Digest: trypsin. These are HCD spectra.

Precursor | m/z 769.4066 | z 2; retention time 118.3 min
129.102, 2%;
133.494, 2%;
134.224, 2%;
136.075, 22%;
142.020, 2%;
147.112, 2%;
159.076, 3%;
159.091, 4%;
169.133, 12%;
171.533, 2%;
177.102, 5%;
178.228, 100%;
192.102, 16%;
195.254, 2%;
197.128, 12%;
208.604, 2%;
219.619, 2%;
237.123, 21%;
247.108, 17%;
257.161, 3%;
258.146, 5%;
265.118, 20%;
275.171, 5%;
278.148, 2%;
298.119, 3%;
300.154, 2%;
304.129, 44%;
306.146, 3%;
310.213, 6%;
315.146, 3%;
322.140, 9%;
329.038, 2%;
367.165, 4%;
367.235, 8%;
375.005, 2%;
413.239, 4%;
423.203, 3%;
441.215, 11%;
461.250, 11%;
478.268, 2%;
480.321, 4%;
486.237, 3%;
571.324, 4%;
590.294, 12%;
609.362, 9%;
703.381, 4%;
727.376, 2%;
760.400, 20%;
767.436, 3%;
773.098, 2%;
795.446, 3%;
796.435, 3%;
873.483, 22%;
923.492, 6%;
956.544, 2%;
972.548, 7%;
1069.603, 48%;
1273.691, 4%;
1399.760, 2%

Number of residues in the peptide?
Residues: 13.

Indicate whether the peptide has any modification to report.
No modifications to list.

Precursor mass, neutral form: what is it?
A neutral mass of 1536.799 Da follows from (m/z − 1.00728) × 2.

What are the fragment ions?
147.11	y1 +K
275.17	y2 +Q
461.25	y3 +W
590.29	y4 +E
703.38	y5 +I
760.40	y6 +G
873.48	y7 +L
972.55	y8 +V
1069.60	y9 +P
1273.69	y11 +GF
265.12	b2 +YT
322.14	b3 +G
129.10	y1-18
257.16	y2-18
258.15	y2-17
478.27	y8-17^2
247.11	b2-18
304.13	b3-18
237.12	a2
159.08	TG internal
169.13	PV-28 internal
197.13	PV internal
300.15	GIE internal
306.15	TGF internal
310.21	PVL internal
315.15	WQ internal
367.24	PVLG internal
413.24	LGIE internal
480.32	PVLGI internal
486.24	GIEW internal
609.36	PVLGIE internal
136.08	imm. Y
159.09	imm. W

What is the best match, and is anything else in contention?
#1 YTGFPVLGIEWQK | secure, 99%